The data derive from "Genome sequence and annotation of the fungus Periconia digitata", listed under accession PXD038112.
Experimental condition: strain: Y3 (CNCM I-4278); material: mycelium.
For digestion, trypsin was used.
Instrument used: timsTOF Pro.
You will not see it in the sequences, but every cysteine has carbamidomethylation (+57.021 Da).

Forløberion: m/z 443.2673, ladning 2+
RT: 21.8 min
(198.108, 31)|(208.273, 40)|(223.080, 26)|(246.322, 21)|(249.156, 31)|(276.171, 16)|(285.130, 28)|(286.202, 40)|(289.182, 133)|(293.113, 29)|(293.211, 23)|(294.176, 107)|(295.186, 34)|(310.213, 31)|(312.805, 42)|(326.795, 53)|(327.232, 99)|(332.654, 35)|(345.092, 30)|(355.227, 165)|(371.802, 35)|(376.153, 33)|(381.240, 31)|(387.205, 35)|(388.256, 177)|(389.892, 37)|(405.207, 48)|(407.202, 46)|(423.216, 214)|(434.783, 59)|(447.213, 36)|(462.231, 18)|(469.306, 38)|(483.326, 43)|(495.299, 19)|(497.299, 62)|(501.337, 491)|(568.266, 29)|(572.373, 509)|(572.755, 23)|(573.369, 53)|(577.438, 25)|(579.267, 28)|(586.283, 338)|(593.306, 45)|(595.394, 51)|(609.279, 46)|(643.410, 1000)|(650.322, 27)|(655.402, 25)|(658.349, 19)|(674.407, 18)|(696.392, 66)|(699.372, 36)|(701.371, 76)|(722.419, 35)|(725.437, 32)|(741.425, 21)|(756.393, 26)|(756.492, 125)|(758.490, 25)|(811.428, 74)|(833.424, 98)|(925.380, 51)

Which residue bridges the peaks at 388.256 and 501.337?
Gap 113.081: leucine or isoleucine (L/I), residue mass 113.084.

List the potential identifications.
ELAALVAAK
Posterior probability: 99%
Competing matches: none close

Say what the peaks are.
y3 = 289.182 | y4 = 388.256 | y5 = 501.337 | y6 = 572.373 | y7 = 643.410 | y8 = 756.492

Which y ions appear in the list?
y3, y4, y5, y6, y7 and y8.

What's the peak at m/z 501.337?
What appears at m/z 501.337 is y5, namely the last 5 residues (LVAAK), charge 1+.